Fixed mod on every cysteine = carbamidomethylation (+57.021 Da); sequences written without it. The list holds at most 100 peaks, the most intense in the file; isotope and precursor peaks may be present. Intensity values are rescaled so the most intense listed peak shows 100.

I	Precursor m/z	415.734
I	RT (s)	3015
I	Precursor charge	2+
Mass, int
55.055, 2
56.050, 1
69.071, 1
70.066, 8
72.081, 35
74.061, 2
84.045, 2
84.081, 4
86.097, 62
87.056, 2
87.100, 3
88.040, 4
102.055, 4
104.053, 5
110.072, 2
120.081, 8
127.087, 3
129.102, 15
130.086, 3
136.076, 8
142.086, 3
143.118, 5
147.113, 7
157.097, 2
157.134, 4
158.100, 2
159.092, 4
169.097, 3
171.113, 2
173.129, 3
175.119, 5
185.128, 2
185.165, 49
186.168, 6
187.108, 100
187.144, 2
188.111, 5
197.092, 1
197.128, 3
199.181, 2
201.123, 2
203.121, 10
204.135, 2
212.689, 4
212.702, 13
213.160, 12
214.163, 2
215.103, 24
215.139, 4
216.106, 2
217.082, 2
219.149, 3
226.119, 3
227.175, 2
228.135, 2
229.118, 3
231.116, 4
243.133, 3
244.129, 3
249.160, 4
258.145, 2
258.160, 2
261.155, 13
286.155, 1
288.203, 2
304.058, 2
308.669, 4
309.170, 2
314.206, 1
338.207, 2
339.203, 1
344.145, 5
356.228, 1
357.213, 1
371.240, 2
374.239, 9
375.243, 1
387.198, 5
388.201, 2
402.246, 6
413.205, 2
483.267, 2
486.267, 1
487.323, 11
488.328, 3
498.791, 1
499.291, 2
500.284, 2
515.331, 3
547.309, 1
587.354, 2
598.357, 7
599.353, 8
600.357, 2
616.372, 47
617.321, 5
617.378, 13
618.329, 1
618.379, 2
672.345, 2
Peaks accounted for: 187.11 (a2); 86.10 (imm L/I); 616.37 (y5); 72.08 (imm V); 215.10 (b2); 129.10 (y1-H2O); 617.38 (y5 isotope); 261.16 (y2); 487.32 (y4); 374.24 (y3); 147.11 (y1); 598.36 (y5-H2O); 344.15 (b3); 188.11 (a2 isotope); 84.08 (imm K-NH3); 88.04 (a1); 102.06 (imm E); 215.14 (int. EL-CO); 87.10 (imm L/I isotope); 243.13 (int. EL); 130.09 (y1-NH3); 488.33 (y4 isotope); 244.13 (y2-NH3); 229.12 (int. VE); 201.12 (int. VE-CO); 618.38 (y5 2nd isotope); 228.14 (int. LN); 216.11 (b2 isotope); 87.06 (imm N); 84.05 (imm E-H2O); 199.18 (int. LL-CO); 227.18 (int. LL); 375.24 (y3 isotope); 197.09 (b2-H2O); 356.23 (y3-H2O); 357.21 (y3-NH3)
Sequence: DVELLNK 99%
Mods: none
Molecular formula: C36H63N9O13
Calculated monoisotopic mass: 829.4545 Da
Matched intensity: 61%
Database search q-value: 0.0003
From protein: Alpha-aminoadipate reductase (CNAG_03588, J9VYK4)
Residues: 982-988
Residues whose order the peaks leave open: D1-V2

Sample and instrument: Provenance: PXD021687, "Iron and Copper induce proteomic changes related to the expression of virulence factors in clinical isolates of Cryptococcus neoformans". The sample analysed here came from Cryptococcus neoformans VNI. Recorded for this sample: strain: clinical isolate 2807 (VNI); material: cytoplasmic protein extract of yeast cells; medium: minimal medium. The protease used was trypsin. Run on Q Exactive HF.